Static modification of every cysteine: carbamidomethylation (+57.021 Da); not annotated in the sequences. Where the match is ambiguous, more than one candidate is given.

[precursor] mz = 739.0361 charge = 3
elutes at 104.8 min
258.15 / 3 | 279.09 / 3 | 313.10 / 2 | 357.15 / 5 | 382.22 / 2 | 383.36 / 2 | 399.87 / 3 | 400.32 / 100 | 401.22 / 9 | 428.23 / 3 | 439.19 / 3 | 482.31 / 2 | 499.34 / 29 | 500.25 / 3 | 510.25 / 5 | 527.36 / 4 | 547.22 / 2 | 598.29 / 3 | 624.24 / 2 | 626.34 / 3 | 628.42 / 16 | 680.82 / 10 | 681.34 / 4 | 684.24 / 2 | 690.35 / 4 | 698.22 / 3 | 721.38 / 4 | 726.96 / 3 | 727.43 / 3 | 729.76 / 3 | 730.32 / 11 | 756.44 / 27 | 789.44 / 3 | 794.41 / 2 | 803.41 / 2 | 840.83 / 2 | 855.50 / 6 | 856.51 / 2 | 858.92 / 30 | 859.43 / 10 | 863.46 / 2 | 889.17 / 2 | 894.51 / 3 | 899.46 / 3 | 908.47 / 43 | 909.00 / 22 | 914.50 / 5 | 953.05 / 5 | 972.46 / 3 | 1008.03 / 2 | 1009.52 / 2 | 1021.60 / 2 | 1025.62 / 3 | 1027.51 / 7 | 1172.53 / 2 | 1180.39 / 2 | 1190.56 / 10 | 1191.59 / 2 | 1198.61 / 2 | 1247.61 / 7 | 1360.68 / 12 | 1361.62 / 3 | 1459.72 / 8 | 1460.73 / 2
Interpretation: FYQASTSELYGLVQEVPQR (0.99)
Calculated mass: 2214.0957 Da
Precursor mass error: -4.2 ppm
Source protein: GDP-mannose 4,6-dehydratase (AB1Y20_007264, A0AB34IUS4)
Residues: 145-163
Taxon: Prymnesium parvum
Observed mass: 2214.086 Da
Order not fixed by the main ion series: F1-Y2, S5-T6, S7-E8, P17-R19
Matched peaks:
- 382.22: y3-H2O
- 400.32: y3
- 401.22: y3 isotope
- 428.23: y7++
- 439.19: b3
- 499.34: y4
- 500.25: y4 isotope
- 510.25: b4
- 628.42: y5
- 680.82: b12++
- 698.22: b6
- 721.38: b13-H2O++
- 730.32: b13++
- 756.44: y6
- 855.50: y7
- 856.51: y7 isotope
- 858.92: b15++
- 899.46: b16-H2O++
- 908.47: b16++
- 914.50: b8
- 953.05: y17++
- 1009.52: b9-H2O
- 1025.62: y9
- 1027.51: b9
- 1172.53: b10-H2O
- 1190.56: b10
- 1191.59: b10 isotope
- 1247.61: b11
- 1360.68: b12
- 1361.62: b12 isotope
- 1459.72: b13
- 1460.73: b13 isotope

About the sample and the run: Species: Prymnesium parvum. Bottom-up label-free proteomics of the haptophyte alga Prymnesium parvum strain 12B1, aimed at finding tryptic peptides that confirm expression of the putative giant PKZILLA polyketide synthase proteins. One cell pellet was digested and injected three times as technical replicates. The sample: strain: 12B1; material: lyophilized cell pellet; extract: tryptic peptides (urea/SDS lysate). Cleavage enzyme: trypsin. Instrument: Orbitrap Fusion; fragmentation: CID. Fragments were measured at unit resolution, so match them within 0.5 m/z.